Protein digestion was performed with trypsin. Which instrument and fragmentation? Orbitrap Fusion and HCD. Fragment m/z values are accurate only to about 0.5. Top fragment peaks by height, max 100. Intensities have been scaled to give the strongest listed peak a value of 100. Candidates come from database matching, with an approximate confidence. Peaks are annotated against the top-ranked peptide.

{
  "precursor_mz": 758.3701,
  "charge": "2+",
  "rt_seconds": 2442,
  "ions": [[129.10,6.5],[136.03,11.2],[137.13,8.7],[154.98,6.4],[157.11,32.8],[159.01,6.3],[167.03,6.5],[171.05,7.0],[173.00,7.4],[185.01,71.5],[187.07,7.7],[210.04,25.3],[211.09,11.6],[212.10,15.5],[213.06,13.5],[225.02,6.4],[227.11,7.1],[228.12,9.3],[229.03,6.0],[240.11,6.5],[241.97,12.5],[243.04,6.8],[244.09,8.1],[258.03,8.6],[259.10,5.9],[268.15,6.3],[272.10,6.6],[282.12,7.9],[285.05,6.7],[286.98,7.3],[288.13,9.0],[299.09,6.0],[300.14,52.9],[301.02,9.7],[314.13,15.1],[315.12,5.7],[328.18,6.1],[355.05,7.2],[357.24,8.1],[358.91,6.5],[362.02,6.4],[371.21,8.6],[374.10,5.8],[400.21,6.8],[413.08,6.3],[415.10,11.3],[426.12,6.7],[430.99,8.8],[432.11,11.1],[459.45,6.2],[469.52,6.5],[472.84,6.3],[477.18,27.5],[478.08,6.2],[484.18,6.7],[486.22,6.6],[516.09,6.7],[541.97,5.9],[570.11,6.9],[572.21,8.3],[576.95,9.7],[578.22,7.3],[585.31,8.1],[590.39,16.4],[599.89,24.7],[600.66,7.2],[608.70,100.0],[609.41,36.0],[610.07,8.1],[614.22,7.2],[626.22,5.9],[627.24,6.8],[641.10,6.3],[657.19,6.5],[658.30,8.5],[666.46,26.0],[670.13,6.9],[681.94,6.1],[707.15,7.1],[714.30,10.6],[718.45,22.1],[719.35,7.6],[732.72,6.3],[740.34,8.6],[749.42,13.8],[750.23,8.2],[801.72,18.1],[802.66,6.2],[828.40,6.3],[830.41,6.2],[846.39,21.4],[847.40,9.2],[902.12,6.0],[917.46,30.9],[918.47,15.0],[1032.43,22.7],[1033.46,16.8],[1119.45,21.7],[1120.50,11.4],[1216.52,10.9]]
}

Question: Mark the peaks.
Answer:
y2 +ER(+10): 314.13
y3 +Y: 477.18
y4 +L: 590.39
y5 +Q: 718.45
y6 +Q: 846.39
y7 +A: 917.46
y8 +D: 1032.43
y9 +S: 1119.45
y10 +P: 1216.52
y10++: 608.70
y11++ +D: 666.46
b3 +LAD: 300.14
b5 +PS: 484.18
y4-H2O: 572.21
y6-H2O: 828.40
y10-H2O++: 599.89
b3-H2O: 282.12
a2: 157.11
a3: 272.10
y1 or b2: 185.01
p-H2O++: 749.42
Y immonium: 136.03
y3 M+1: 478.08
y5 M+1: 719.35
y6 M+1: 847.40
y7 M+1: 918.47
y8 M+1: 1033.46
y9 M+1: 1120.50

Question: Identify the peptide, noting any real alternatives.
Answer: LADPSDAQQLYER(+10) - high

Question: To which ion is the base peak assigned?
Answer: The identity of the m/z 608.70 peak is y10++: the last 10 residues (PSDAQQLYER), charge 2+.

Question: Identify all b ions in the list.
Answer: b3 and b5.

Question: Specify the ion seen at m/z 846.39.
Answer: m/z 846.39 is identified as y6, representing the last 6 residues (QQLYER), charge 1+.

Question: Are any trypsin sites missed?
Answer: No missed sites.